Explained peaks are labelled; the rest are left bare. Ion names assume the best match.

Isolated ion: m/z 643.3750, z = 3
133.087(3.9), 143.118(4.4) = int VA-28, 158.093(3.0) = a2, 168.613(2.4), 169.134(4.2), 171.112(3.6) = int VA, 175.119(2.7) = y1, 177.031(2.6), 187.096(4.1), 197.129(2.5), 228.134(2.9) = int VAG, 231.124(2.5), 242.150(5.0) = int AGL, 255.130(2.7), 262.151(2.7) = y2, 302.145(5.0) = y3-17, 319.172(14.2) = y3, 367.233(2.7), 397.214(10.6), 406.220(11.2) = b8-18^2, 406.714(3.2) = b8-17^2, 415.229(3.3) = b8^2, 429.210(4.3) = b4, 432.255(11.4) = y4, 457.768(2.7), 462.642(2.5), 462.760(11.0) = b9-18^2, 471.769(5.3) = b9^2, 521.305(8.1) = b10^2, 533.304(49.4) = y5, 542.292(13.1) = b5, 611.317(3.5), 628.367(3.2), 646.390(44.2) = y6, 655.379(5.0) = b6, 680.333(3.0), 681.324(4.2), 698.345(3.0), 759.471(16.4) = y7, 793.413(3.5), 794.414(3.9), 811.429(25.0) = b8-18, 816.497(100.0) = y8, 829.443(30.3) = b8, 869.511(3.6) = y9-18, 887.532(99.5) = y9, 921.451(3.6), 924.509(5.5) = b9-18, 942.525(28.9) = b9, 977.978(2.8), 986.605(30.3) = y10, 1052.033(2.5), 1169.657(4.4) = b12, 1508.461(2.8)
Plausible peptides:
#1 [Carbamidomethyl]-AGKDLISSLVAGLLTIGSR: possible
#2 AGK[Carbamidomethyl]DLISSLVAGLLTIGSR: unlikely
Same sequence; the site is what is uncertain.

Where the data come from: Sample species: Verticillium dahliae JR2. Sample details: strain: JR2; material: mycelium; medium: potato dextrose medium; time: 72 h growth; extract: GFP-Trap affinity pull-down. The protease here was trypsin. Instrument of acquisition: Q Exactive HF. Note that fragments of known charge are reported as if singly charged.